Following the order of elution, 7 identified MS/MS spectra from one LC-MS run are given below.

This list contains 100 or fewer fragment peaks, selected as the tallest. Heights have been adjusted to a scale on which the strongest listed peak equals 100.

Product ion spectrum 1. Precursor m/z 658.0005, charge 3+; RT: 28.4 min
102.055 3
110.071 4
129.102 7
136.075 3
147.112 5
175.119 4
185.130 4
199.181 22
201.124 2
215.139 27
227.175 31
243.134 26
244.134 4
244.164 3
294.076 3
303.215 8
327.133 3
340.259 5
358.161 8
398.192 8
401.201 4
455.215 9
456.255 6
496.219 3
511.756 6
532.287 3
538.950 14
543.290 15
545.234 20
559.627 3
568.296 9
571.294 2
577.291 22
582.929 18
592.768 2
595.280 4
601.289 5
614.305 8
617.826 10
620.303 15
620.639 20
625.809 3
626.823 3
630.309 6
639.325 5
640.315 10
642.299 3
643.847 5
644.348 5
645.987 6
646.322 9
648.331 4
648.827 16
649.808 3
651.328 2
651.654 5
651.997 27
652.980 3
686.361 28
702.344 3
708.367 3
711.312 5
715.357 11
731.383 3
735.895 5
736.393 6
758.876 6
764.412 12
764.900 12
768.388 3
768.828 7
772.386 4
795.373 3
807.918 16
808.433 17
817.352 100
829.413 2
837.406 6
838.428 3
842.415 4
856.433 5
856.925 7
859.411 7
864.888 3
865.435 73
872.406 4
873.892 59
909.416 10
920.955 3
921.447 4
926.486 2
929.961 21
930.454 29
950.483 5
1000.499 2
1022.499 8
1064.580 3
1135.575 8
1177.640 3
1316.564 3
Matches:
1. LEDSGVHVIIGGHDSPSPR (99%)
Theoretical neutral mass: 1970.9810 Da
Explained peaks: y1 (175.119), y4 (456.255), y5 (543.290), y7 (795.373), y7++ (398.192), y9 (909.416), y9++ (455.215), y10 (1022.499), y10++ (511.756), y11 (1135.575), y11++ (568.296), y12++ (617.826), y13++ (686.361), y14++ (735.895), y15++ (764.412), y16++ (807.918), y16+++ (538.950), y17++ (865.435), y17+++ (577.291), y18++ (929.961), y18+++ (620.303), b2 (243.134), b3 (358.161), b6 (601.289), b8 (837.406), b9 (950.483), b10++ (532.287), b12 (1177.640), b14++ (715.357), b15++ (758.876), y6-H2O (640.315), y17-H2O++ (856.433), y17-NH3++ (856.925), y18-H2O++ (920.955), y18-NH3++ (921.447), b13-H2O++ (648.827), a2 (215.139), prec-H2O+++ (651.997), II-CO internal (199.181), II internal (227.175), E immonium (102.055), H immonium (110.071), y18+++ 13C (620.639), y14++ 13C (736.393)

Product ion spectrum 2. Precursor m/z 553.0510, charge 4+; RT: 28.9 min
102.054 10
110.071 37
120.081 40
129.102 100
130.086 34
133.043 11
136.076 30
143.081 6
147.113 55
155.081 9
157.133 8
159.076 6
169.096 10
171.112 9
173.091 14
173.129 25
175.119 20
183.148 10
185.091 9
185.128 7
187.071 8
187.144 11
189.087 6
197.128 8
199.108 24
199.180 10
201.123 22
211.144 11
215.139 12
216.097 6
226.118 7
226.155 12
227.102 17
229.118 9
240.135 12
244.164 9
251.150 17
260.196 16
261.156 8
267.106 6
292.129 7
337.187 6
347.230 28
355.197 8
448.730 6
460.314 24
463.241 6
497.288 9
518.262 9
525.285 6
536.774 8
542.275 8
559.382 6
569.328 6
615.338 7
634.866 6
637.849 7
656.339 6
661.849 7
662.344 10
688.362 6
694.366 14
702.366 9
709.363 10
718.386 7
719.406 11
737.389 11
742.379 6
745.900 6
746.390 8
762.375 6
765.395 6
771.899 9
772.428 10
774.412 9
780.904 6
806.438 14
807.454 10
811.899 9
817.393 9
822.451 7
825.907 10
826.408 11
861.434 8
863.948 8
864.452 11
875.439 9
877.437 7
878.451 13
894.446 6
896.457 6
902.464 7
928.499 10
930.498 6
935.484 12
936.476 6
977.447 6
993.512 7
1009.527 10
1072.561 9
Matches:
1. KPEKYQLHLHESC[Carbamidomethyl]VLSLK (99%)
Theoretical neutral mass: 2208.1725 Da
Explained peaks: y1 (147.113), y2 (260.196), y3 (347.230), y4 (460.314), y5 (559.382), y6 (719.406), y7 (806.438), y8 (935.484), y9 (1072.561), y9++ (536.774), y11++ (661.849), y12++ (718.386), y14++ (863.948), y17+++ (694.366), b2 (226.155), b3 (355.197), b6 (774.412), b9++ (569.328), b10++ (637.849), b11++ (702.366), b12++ (745.900), b13++ (825.907), b14++ (875.439), b17+++ (688.362), y1-H2O (129.102), y1-NH3 (130.086), b3-H2O (337.187), b3-H2O++ (169.096), b12-NH3++ (737.389), b13-NH3++ (817.393), PEKY internal (518.262), E immonium (102.054), H immonium (110.071), C(cam) immonium (133.043), Y immonium (136.076), b13++ 13C (826.408), y14++ 13C (864.452)

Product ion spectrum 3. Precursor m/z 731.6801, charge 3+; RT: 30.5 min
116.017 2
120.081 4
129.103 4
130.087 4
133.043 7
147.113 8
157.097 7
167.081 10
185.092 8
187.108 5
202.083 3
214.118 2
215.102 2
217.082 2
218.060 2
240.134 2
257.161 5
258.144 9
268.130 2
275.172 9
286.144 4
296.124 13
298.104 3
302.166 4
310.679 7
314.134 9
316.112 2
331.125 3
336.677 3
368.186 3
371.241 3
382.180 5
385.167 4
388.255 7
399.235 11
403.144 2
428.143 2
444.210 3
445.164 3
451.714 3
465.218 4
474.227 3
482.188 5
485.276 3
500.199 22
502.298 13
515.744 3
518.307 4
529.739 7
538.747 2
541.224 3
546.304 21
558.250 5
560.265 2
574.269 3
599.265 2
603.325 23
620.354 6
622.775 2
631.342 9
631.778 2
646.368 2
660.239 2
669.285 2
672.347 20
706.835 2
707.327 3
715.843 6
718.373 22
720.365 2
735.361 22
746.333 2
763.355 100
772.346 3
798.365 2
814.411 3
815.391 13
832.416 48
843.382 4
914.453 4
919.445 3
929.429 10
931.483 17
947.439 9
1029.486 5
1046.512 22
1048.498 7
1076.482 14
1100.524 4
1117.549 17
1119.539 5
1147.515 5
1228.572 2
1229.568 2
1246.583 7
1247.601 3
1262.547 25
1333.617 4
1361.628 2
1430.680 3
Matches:
1. RELFGC[Carbamidomethyl]PSEADVNSENLQK (99%)
Theoretical neutral mass: 2192.0168 Da
Explained peaks: y1 (147.113), y2 (275.172), y3 (388.255), y4 (502.298), y5 (631.342), y6 (718.373), y7 (832.416), y8 (931.483), y9 (1046.512), y10 (1117.549), y11 (1246.583), y12 (1333.617), y13 (1430.680), y13++ (715.843), b3 (399.235), b4 (546.304), b5 (603.325), b5++ (302.166), b6 (763.355), b6++ (382.180), b8 (947.439), b8++ (474.227), b9 (1076.482), b9++ (538.747), b10 (1147.515), b10++ (574.269), b11 (1262.547), b11++ (631.778), y1-H2O (129.103), y1-NH3 (130.087), y2-H2O (257.161), y2-NH3 (258.144), y4-NH3 (485.276), y7-H2O (814.411), y7-NH3 (815.391), y8-NH3 (914.453), y9-NH3 (1029.486), y10-NH3 (1100.524), y11-H2O (1228.572), y11-NH3 (1229.568), y13-H2O++ (706.835), y13-NH3++ (707.327), b6-NH3 (746.333), b7-NH3 (843.382), b8-H2O (929.429), b8-H2O++ (465.218), b9-H2O++ (529.739), b11-H2O++ (622.775), a3 (371.241), a4 (518.307), a6 (735.361), a8 (919.445), PS-CO internal (157.097), PS-H2O internal (167.081), PS internal (185.092), DV-CO internal (187.108), NS internal (202.083), VN internal (214.118), DV internal (215.102), SE internal (217.082), GC[Carbamidomethyl] internal (218.060), PSE-H2O internal (296.124), EAD-H2O internal (298.104), PSE internal (314.134), EAD internal (316.112), NSE internal (331.125), SEAD internal (403.144), SENL internal (444.210), NSEN internal (445.164), PSEAD internal (500.199), PSEADV internal (599.265), F immonium (120.081), C(cam) immonium (133.043)

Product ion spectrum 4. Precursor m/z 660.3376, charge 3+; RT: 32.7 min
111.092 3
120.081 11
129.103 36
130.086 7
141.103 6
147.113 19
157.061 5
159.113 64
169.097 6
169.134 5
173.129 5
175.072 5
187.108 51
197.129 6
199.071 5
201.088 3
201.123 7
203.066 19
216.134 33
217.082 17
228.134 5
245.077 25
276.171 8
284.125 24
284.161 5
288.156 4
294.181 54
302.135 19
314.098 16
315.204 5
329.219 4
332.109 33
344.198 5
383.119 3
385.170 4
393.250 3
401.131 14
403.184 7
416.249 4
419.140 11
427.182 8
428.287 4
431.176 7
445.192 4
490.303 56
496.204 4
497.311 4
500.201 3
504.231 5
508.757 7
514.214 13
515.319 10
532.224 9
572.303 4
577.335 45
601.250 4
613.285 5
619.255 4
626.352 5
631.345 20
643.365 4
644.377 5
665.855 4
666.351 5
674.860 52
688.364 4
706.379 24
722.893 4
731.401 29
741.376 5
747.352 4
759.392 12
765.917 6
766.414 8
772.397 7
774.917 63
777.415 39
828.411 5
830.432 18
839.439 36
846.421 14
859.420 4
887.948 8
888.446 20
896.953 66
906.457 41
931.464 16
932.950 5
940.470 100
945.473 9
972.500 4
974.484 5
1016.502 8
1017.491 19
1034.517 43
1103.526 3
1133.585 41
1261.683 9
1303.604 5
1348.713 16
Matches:
1. VSDESLSKVQEAESPVFK (99%)
Theoretical neutral mass: 1977.9895 Da
Explained peaks: y1 (147.113), y2 (294.181), y3 (393.250), y3++ (197.129), y4 (490.303), y5 (577.335), y6 (706.379), y7 (777.415), y8 (906.457), y9 (1034.517), y10 (1133.585), y11 (1261.683), y11++ (631.345), y12 (1348.713), y12++ (674.860), y13++ (731.401), y14++ (774.917), y15++ (839.439), y16++ (896.953), y17++ (940.470), b2 (187.108), b3 (302.135), b4 (431.176), b8 (846.421), y1-H2O (129.103), y1-NH3 (130.086), y2-H2O (276.171), y6-H2O (688.364), y8-H2O (888.446), y9-H2O (1016.502), y9-NH3 (1017.491), y9-H2O++ (508.757), y12-H2O++ (665.855), y12-NH3++ (666.351), y13-NH3++ (722.893), y14-H2O++ (765.917), y15-H2O++ (830.432), y16-H2O++ (887.948), y17-H2O++ (931.464), b2-H2O (169.097), b3-H2O (284.125), b5-H2O (500.201), b6-H2O (613.285), b8-H2O (828.411), a2 (159.113), a4 (403.184), SL-CO internal (173.129), SD-CO internal (175.072), ES-H2O internal (199.071), EA internal (201.088), SL internal (201.123), SD internal (203.066), SK internal (216.134), ES internal (217.082), VQ internal (228.134), DE internal (245.077), SPV internal (284.161), SLS internal (288.156), SDE-H2O internal (314.098), SKV internal (315.204), LSK internal (329.219), SDE internal (332.109), PVF internal (344.198), AESP internal (385.170), SLSK internal (416.249), SDES internal (419.140), LSKV internal (428.287), DESL internal (445.192), F immonium (120.081), y14-H2O++ 13C (766.414)

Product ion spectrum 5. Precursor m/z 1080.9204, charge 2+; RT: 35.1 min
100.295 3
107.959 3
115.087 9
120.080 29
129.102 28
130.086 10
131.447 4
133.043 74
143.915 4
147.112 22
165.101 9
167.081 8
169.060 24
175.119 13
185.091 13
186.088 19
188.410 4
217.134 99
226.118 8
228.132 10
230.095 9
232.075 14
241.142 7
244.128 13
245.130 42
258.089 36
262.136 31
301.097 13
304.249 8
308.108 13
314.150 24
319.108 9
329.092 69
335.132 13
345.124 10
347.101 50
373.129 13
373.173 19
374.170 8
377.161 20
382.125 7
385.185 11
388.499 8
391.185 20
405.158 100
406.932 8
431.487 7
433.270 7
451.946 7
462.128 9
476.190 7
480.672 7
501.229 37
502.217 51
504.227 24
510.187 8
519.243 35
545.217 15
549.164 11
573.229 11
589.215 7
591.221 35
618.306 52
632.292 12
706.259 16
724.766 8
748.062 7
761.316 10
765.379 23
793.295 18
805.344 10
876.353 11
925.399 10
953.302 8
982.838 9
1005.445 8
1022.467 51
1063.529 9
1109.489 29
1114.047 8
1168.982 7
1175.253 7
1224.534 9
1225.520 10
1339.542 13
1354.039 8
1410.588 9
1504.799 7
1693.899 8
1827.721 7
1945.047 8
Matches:
1. EGC[Carbamidomethyl]PFC[Carbamidomethyl]ADDSPC[Carbamidomethyl]FVQEDK (99%)
Theoretical neutral mass: 2159.8234 Da
Explained peaks: y1 (147.112), y2 (262.136), y3 (391.185), y4 (519.243), y5 (618.306), y6 (765.379), y7 (925.399), y8 (1022.467), y9 (1109.489), y10 (1224.534), y11 (1339.542), y12 (1410.588), b3 (347.101), b5 (591.221), y1-H2O (129.102), y1-NH3 (130.086), y2-H2O (244.128), y3-H2O (373.173), y4-H2O (501.229), y4-NH3 (502.217), y8-NH3 (1005.445), b2-H2O (169.060), b3-H2O (329.092), a3 (319.108), SP-H2O internal (167.081), SP internal (185.091), PF-CO internal (217.134), VQ internal (228.132), C[Carbamidomethyl]P-CO internal (230.095), C[Carbamidomethyl]A internal (232.075), PF internal (245.130), C[Carbamidomethyl]P internal (258.089), FC[Carbamidomethyl] internal (308.108), SPC[Carbamidomethyl] internal (345.124), C[Carbamidomethyl]PF internal (405.158), C[Carbamidomethyl]ADD internal (462.128), PC[Carbamidomethyl]FV internal (504.227), F immonium (120.080), C(cam) immonium (133.043)

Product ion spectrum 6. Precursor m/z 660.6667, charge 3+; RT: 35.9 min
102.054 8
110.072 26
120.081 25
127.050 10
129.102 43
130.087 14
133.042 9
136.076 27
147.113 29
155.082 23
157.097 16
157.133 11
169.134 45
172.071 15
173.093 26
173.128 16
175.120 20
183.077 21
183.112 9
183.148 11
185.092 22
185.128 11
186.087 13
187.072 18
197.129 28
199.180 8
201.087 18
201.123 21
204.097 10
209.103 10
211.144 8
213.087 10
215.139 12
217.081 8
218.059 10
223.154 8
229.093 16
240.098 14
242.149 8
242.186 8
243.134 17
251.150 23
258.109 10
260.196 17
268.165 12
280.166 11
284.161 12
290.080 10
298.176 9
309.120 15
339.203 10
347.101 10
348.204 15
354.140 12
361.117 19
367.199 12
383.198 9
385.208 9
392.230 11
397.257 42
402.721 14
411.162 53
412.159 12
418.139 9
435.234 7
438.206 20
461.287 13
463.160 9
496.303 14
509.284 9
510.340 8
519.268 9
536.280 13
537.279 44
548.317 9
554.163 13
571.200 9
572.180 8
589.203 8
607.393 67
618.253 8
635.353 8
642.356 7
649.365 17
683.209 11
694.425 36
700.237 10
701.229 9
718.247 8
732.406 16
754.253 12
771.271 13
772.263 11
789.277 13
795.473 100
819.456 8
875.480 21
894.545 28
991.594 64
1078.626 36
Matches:
1. EAGNGC[Carbamidomethyl]EAISPVTSPLHLK (99%)
Theoretical neutral mass: 1978.9782 Da
Explained peaks: y1 (147.113), y2 (260.196), y3 (397.257), y4 (510.340), y5 (607.393), y6 (694.425), y7 (795.473), y8 (894.545), y9 (991.594), y9++ (496.303), y10 (1078.626), b2 (201.087), b3 (258.109), b6 (589.203), b7 (718.247), b8 (789.277), y1-H2O (129.102), y1-NH3 (130.087), y2-H2O (242.186), y6-NH3++ (339.203), b2-H2O (183.077), b3-H2O (240.098), b4-H2O (354.140), b5-H2O (411.162), b6-NH3 (572.180), b7-H2O (700.237), b8-H2O (771.271), b8-NH3 (772.263), a1 (102.054), a2 (173.093), SP-CO internal (157.097), AI-CO internal (157.133), PV-CO internal (169.134), GN internal (172.071), IS-CO internal (173.128), IS-H2O internal (183.112), PL-CO internal (183.148), SP internal (185.092), AI internal (185.128), PV internal (197.129), IS internal (201.123), PL internal (211.144), GC[Carbamidomethyl] internal (218.059), LH-CO internal (223.154), GNG internal (229.093), LH internal (251.150), ISP-H2O internal (280.166), SPV internal (284.161), C[Carbamidomethyl]E internal (290.080), ISP internal (298.176), GC[Carbamidomethyl]E internal (347.101), PLH internal (348.204), C[Carbamidomethyl]EA internal (361.117), SPVT internal (385.208), GC[Carbamidomethyl]EA internal (418.139), SPLH internal (435.234), PLHL internal (461.287), H immonium (110.072), C(cam) immonium (133.042)

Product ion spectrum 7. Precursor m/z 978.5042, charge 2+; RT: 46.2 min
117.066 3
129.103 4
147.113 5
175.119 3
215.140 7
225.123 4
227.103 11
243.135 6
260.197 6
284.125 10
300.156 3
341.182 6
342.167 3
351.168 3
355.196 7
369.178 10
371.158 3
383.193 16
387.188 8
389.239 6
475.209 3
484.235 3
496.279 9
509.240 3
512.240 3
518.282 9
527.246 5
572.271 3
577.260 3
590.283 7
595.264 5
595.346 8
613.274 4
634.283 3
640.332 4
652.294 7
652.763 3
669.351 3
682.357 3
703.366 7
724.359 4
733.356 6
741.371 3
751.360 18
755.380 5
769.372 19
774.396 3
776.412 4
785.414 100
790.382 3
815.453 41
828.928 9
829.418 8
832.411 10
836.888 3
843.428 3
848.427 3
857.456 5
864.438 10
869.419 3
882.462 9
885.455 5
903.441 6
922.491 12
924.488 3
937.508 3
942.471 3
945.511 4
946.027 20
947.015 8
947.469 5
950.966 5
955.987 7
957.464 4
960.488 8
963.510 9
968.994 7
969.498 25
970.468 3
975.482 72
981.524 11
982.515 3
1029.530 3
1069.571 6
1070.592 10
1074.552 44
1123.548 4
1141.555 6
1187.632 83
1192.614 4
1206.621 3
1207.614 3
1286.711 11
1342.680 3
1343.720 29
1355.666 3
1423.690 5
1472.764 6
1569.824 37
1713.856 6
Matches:
1. ELGSPEGVLVC[Carbamidomethyl]PSIEELK (99%)
Theoretical neutral mass: 1954.9921 Da
Explained peaks: y1 (147.113), y2 (260.197), y3 (389.239), y4 (518.282), y7 (815.453), y8 (975.482), y9 (1074.552), y10 (1187.632), y11 (1286.711), y12 (1343.720), y13 (1472.764), y14 (1569.824), y14++ (785.414), y15++ (828.928), y16 (1713.856), b2 (243.135), b3 (300.156), b4 (387.188), b5 (484.235), b8 (769.372), b9 (882.462), b10 (981.524), b11 (1141.555), y1-H2O (129.103), y8-H2O (957.464), y14-H2O++ (776.412), y16-H2O++ (848.427), b2-H2O (225.123), b4-H2O (369.178), b7-H2O (652.294), b8-H2O (751.360), b9-H2O (864.438), b10-H2O (963.510), b11-H2O (1123.548), a2 (215.140), prec-H2O++ (969.498), PE internal (227.103), PEG internal (284.125), LGSP internal (355.196), GSPE internal (371.158), PEGV internal (383.193), PEGVL internal (496.279), PEGVLV internal (595.346)

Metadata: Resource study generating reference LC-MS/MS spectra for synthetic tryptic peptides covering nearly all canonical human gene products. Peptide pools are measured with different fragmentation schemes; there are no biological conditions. The sample: run type: standard. MS/MS fragmentation: HCD. The peptides are synthetic standards.